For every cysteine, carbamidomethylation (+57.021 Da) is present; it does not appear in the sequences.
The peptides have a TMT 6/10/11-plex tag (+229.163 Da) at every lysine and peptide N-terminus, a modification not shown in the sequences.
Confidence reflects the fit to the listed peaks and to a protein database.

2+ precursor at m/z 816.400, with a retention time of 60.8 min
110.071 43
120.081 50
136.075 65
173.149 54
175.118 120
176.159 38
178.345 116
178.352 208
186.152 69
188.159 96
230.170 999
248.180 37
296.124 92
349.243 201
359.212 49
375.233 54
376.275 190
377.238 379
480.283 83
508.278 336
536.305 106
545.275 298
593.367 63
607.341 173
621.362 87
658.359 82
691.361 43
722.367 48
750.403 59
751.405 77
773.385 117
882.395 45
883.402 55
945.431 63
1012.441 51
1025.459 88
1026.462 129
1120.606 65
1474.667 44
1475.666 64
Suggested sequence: FMIECDACK, probability 99%
Chemical formula: C64[13C]8H116N14[15N]2O20S3; Calculated mass: 1630.7923 Da; Share of listed intensity explained: 58%; Bonds covered: 8 of 8; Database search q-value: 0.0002; Neutral mass: 1630.785 Da
Assignments:
imm(F) 120.08
intact tag 230.17
a1 349.24
y1 376.28
b1 377.24
a2 480.28
b2 508.28
y2 536.31
a3 593.37
y3 607.34
b3 621.36
y4 722.37
b4 750.40
y5 882.40
b6 1025.46

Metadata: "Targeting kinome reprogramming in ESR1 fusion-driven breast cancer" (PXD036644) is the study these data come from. Species in the dataset: Homo sapiens and Mus musculus. The sample was digested using trypsin. The instrument in this experiment was LTQ Orbitrap; ions were fragmented by HCD.